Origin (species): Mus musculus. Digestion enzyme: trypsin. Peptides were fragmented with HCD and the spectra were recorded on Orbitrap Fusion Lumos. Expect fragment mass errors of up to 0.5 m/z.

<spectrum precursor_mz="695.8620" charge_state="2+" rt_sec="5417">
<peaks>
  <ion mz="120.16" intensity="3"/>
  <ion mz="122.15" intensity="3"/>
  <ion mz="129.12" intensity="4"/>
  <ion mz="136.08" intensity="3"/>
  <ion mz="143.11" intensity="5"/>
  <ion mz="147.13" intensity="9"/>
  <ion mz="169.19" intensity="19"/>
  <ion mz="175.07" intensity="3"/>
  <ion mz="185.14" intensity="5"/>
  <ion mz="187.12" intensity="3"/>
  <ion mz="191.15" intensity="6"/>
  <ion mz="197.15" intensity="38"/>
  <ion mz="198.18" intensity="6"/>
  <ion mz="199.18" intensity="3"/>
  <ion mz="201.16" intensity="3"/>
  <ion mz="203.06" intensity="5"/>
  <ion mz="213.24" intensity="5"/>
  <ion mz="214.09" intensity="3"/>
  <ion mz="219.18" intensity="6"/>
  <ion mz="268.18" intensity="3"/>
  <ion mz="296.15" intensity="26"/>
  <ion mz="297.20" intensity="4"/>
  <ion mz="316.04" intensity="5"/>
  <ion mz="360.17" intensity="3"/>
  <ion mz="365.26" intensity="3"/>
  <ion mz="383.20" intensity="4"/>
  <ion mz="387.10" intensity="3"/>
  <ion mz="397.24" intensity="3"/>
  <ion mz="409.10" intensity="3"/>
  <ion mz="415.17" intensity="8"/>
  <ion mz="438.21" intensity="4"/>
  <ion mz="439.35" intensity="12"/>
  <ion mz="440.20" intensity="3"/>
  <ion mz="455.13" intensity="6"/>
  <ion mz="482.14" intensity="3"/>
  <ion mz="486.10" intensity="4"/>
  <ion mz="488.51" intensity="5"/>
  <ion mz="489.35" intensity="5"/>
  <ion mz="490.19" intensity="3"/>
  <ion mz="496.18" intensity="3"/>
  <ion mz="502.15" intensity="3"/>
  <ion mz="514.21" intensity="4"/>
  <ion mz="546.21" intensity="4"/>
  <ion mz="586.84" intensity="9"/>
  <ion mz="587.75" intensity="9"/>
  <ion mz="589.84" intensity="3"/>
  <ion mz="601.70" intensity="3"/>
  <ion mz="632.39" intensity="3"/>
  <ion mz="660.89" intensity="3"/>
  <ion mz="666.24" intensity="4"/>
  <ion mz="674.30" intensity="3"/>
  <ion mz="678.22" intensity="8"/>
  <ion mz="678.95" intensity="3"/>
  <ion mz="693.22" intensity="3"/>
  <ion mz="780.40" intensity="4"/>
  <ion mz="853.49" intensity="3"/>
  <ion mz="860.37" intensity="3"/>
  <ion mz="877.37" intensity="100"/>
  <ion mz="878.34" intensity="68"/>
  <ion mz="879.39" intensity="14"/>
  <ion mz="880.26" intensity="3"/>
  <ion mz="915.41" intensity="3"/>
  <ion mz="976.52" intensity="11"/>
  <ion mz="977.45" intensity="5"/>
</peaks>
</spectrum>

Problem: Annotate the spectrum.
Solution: 175.07 -> y1 | 546.21 -> y5 | 693.22 -> y6 | 780.40 -> y7 | 877.37 -> y8 | 439.35 -> y8^2 | 976.52 -> y9 | 586.84 -> y11^2 | 219.18 -> b2 | 316.04 -> b3 | 415.17 -> b4 | 514.21 -> b5 | 860.37 -> y8-NH3 | 201.16 -> b2-H2O | 397.24 -> b4-H2O | 496.18 -> b5-H2O | 191.15 -> a2 | 387.10 -> a4 | 120.16 -> imm. F | 878.34 -> y8+i | 977.45 -> y9+i

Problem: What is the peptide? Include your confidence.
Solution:
1. SMPVVPSFVASNR: very strong

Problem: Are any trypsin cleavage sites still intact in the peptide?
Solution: Zero.

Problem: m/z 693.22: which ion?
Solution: Peak m/z 693.22 -> y6: the last 6 residues (FVASNR), charge 1+.

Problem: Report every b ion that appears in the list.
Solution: b2, b3, b4 and b5.